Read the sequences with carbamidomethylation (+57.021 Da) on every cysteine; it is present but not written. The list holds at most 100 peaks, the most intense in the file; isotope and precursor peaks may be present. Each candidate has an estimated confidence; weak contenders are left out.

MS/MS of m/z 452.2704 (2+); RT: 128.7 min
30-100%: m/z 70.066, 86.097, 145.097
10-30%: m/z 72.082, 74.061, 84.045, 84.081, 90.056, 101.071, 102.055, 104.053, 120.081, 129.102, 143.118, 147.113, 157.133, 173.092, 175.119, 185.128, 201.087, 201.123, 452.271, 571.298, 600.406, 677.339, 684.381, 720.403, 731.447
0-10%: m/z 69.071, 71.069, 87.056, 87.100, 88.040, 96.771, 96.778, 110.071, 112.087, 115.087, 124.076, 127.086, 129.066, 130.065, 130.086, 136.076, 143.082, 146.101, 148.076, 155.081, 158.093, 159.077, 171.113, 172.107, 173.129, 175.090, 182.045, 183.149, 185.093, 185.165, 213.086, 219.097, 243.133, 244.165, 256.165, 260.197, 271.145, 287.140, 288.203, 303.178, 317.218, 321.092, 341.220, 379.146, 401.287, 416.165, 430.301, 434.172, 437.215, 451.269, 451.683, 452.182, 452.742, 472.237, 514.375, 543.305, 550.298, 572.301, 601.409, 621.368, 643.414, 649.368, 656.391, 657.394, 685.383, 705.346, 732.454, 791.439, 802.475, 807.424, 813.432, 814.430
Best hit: TAMGIIGIK, confident, 99%
Formula: C40H74N10O11S
Calculated monoisotopic mass: 902.5259 Da
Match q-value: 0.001
Residues whose order the peaks leave open: T1-A2, G4-I5
Peak annotations: y1 = 147.11, y2 = 260.20, y3 = 317.22, y4 = 430.30, y6 = 600.41, y7 = 731.45, b2 = 173.09, y1-H2O = 129.10, y1-NH3 = 130.09, b2-H2O = 155.08, a1 = 74.06, a2 = 145.10, p 2+ = 452.27, GIIG internal = 341.22, imm K-NH3 = 84.08, imm L/I = 86.10, imm M = 104.05, imm L/I isotope = 87.10, a2 isotope = 146.10, y6 isotope = 601.41, y7 isotope = 732.45

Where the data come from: Digestion: trypsin. These are HCD spectra acquired on Q Exactive.